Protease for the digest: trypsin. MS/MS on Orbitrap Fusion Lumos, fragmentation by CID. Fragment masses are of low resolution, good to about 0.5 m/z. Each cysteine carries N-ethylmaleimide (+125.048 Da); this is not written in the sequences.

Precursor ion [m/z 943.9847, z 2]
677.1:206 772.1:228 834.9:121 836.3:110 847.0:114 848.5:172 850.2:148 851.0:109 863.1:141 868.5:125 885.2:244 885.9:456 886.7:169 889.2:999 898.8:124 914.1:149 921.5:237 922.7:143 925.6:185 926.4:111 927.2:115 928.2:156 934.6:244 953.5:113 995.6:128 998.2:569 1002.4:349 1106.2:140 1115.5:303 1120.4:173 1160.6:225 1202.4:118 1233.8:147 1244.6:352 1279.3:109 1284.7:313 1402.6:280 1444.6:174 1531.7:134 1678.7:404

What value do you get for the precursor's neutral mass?
1885.955 Da, found by subtracting 1.00728 from the m/z and multiplying the difference by 2.

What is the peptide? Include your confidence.
1) HAFEGTELLPDEILFR [0.99]

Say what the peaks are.
772.1 → b7
885.2 → b8
889.2 → y7
998.2 → b9
1002.4 → y8
1115.5 → y9
1244.6 → y10
1402.6 → y12
1531.7 → y13
1678.7 → y14

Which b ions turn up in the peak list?
b7, b8 and b9.

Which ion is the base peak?
The peak at m/z 889.2 is y7: the last 7 residues (PDEILFR), charge 1+.

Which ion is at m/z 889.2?
At m/z 889.2: y7, corresponding to the last 7 residues (PDEILFR), charge 1+.